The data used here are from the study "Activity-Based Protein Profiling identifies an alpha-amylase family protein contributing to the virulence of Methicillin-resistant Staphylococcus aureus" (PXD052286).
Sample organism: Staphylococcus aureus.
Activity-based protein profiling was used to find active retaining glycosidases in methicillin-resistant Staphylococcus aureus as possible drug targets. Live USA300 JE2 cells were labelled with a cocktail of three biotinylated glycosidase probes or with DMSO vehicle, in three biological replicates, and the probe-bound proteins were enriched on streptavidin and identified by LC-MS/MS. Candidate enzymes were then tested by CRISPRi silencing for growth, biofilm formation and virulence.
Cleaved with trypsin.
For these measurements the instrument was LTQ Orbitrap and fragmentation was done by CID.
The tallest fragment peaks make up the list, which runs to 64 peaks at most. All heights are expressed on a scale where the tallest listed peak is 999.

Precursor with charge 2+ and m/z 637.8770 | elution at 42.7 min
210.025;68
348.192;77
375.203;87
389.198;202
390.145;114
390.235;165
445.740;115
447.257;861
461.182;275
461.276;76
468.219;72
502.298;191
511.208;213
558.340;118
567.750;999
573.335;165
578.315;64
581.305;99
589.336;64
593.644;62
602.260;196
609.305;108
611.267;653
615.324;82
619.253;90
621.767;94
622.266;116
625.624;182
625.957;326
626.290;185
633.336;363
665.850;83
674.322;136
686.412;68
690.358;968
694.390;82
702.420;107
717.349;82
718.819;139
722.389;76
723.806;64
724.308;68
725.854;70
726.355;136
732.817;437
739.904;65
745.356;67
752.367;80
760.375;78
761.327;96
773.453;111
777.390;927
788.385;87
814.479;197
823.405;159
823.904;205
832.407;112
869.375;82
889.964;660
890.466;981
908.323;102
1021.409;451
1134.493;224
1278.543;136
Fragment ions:
502.298: y4
573.335: y5 +A
686.412: y6 +I
814.479: y8 +GA
348.192: b3 +SFI
461.276: b4 +L
589.336: b6 +GA
702.420: b7 +I
773.453: b8 +A
Candidate sequences:
#1 SFILGAIANQLK [90%]
Mods: none
Precursor error: +0.0 ppm
Cleavages seen: 5 of 11
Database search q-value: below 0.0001
Observed mass: 1273.739 Da
Order not shown by the fragments: S1-I3, G5-A6, N9-K12